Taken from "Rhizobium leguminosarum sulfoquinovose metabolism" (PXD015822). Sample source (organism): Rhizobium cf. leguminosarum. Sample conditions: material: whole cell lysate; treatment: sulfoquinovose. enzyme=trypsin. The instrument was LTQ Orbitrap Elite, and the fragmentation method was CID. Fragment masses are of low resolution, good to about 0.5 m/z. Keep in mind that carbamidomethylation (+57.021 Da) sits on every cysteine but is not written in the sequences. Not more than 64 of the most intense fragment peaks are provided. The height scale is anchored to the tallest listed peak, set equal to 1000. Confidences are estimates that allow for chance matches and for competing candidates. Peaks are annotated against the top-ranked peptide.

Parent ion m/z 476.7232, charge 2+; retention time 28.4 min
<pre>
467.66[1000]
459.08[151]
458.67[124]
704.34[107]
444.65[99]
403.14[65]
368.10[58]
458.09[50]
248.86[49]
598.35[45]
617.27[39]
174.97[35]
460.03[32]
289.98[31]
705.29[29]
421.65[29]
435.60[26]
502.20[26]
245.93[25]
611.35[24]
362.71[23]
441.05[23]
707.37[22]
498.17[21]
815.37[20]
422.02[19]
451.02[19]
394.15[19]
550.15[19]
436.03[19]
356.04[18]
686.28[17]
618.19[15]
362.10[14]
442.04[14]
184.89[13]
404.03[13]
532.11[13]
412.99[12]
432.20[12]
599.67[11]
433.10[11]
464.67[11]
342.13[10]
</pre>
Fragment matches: y_1 +R at 174.97, y_2 +D at 289.98, y_3 +L at 403.14, y_4 +V at 502.20, y_5 +D at 617.27, y_6 +S at 704.34, b_2 +M(+15.99)T at 248.86, prec-H2O^2 at 467.66, y_3+i at 404.03, y_5+i at 618.19, y_6+i at 705.29
Proposed sequence: M(+15.99)TSDVLDR [confident, 99%]
Formula: C37H65N11O16S
Observed mass: 951.432 Da